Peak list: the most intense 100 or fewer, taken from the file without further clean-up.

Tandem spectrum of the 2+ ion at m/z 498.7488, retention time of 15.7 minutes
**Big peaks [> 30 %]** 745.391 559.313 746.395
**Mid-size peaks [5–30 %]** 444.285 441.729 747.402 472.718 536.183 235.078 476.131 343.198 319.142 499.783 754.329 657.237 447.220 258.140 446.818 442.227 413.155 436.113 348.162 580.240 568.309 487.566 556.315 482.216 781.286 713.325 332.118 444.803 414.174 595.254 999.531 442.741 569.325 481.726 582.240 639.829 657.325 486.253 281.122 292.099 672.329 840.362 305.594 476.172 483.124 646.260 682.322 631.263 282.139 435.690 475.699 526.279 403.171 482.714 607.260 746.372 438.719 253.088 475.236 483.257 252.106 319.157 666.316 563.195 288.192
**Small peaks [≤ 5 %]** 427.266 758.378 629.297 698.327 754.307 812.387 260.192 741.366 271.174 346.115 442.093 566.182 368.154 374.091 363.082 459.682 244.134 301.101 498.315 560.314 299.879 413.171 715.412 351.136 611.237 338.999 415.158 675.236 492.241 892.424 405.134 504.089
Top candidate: NHWDGVIR (prob. 0.98)
Precursor mass error: -10.7 ppm; Explained intensity: 37%; Bond coverage: 4 of 7; Precursor neutral mass: 995.483 Da; Order not shown by the fragments: G5-R8
What each peak is:
235.078	b(2)-NH3
252.106	b(2)
271.174	y(2)-NH3
427.266	y(4)-NH3
441.729	y(7)(2+)
442.227	y(7)(2+) M+1
444.285	y(4)
536.183	b(4)-NH3
559.313	y(5)
560.314	y(5) M+1
745.391	y(6)
746.395	y(6) M+1
747.402	y(6) M+2

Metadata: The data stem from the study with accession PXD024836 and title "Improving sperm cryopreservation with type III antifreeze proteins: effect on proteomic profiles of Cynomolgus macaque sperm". The study asks how antifreeze protein III (AFP III) protects cynomolgus macaque sperm during cryopreservation. Sperm proteomes of three groups were compared: fresh sperm, sperm frozen-thawed without AFP III, and sperm frozen-thawed with 0.1 µg/ml AFP III. The proteins had been digested by trypsin. The spectra were recorded on timsTOF Pro.